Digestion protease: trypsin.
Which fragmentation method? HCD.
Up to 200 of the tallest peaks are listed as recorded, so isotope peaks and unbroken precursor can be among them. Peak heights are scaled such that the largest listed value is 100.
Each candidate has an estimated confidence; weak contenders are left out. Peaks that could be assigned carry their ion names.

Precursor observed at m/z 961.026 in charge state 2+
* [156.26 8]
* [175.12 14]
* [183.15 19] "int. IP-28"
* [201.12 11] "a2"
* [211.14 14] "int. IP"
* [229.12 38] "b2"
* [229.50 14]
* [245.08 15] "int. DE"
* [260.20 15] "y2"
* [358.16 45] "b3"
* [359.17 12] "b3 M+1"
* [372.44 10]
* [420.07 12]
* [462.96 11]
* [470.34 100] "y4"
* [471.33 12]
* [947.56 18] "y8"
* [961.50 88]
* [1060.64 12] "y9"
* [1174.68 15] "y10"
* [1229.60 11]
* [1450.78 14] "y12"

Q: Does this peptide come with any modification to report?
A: No reportable modification.

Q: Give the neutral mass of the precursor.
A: (m/z − 1.00728) × 2 = 1920.037 Da.

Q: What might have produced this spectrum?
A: LDELEFNLNYSIPIIK (very high)

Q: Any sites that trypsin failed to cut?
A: None present.